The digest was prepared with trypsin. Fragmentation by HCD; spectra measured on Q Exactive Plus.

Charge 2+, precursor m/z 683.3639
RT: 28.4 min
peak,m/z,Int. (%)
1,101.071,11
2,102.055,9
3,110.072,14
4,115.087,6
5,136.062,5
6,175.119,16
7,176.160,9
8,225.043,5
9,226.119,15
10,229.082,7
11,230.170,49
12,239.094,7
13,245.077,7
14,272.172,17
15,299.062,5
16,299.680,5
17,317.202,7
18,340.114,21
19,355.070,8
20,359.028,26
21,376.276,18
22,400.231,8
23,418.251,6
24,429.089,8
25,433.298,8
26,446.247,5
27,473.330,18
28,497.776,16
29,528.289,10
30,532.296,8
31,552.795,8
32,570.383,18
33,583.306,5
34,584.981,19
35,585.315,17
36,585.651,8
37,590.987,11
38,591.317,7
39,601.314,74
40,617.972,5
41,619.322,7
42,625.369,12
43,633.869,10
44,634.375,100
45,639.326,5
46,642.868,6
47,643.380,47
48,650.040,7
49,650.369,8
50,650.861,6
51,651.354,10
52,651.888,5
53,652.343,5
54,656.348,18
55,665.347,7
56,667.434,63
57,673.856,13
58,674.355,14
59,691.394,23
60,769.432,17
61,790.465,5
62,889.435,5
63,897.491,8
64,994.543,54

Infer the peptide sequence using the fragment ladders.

Taking the precursor at m/z 683.3639 with its charge of 2+, we get a neutral mass of 1364.713 Da.

y ions: C-terminus first, starting mass water plus a proton (19.018):
y1 376.276: +357.258 = K(+229.16)
y2 473.330: +97.054 = P
y3 570.383: +97.053 = P
y4 667.434: +97.051 = P
MH+ minus the last y ion: 698.29 = an unread stretch

b ladder as read from the N-terminus, with a proton (1.007) as the base:
b1 317.202: +316.195 = S with the terminal +229.16
b2 418.251: +101.049 = T
b3 532.296: +114.045 = N

The complement of y 667.434 lies 167.00 from b 532.296: S(+79.97)

The match is the peptide (tmt)-STNS(ph)PPPK(tmt). Its calculated mass is 1364.711 Da.

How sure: 99%
Annotated peaks: y1 = 376.276, y2 = 473.330, y3 = 570.383, y4 = 667.434, b1 = 317.202, b2 = 418.251, b3 = 532.296, b4-H3PO4 = 601.314, precursor-H3PO4^2+ = 634.375, precursor-H2O^2+ = 674.355, intact tag = 230.170